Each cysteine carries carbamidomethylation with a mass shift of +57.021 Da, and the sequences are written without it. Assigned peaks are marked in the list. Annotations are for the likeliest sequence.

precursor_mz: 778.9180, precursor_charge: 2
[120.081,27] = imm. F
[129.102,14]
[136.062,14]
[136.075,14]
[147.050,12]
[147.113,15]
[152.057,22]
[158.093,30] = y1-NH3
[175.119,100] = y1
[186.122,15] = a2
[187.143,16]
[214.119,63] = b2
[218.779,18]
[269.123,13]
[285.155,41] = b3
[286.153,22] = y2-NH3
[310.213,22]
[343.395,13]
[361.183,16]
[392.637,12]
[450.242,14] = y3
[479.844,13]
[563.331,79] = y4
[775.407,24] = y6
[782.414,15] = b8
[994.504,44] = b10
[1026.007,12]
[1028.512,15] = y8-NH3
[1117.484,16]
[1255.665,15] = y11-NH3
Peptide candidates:
1. VNAAGVNRPDIFQR | 90%
PTMs: none
Elemental formula: C67H109N23O20
Monoisotopic mass: 1555.8219 Da
Bond coverage: 6 of 13
Protein match: Probable zinc-binding dehydrogenase (PMI1208, B4ETT8)
Order not shown by the fragments: V1-N2, A4-R8, P9-D10, F12-Q13

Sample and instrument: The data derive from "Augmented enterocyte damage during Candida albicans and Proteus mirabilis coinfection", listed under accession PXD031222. Species listed for the study: Candida albicans and Proteus mirabilis HI4320. Experimental condition: strain: HI4320; medium: KBM cell culture medium; treatment: none (unconditioned medium); time: 5 h. Cleavage enzyme: trypsin. MS used: Q Exactive HF.